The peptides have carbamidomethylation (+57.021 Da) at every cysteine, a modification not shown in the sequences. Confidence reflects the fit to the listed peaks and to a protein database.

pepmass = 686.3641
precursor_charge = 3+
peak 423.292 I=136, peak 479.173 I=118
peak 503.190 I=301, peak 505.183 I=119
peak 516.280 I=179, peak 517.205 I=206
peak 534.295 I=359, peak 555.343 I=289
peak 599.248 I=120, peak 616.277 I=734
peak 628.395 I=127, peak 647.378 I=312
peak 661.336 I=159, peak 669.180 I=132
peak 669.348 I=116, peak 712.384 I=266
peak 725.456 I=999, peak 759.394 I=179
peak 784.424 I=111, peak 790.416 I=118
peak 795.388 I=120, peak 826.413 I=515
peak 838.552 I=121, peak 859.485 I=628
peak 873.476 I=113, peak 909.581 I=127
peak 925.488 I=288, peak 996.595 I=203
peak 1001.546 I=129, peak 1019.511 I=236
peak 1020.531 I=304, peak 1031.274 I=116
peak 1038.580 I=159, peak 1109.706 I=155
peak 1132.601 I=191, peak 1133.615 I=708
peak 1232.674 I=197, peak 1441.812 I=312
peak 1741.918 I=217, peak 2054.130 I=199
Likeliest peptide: VCENIPIVLCGNK(+86.04)VDIK
Assignment confidence: unlikely
Alternatives: none
Precursor neutral mass: 2056.070 Da
Ions assigned:
| m/z | ion |
|---|---|
| 616.277 | b5 |
| 859.485 | y7 |
| 826.413 | b7 |
| 1441.812 | y12 |
| 503.190 | b4 |
| 925.488 | b8 |
| 1019.511 | y8 |
| 517.205 | int(CENI) |
| 1132.601 | y9 |
| 1038.580 | b9 |
| 599.248 | b5-NH3 |

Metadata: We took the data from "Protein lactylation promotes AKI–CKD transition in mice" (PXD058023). Sample: Mus musculus. Sample conditions: material: kidney. The proteins were cleaved with trypsin. Instrument used: timsTOF Pro. Fragments with a clear isotope pattern were recalculated as singly charged ions.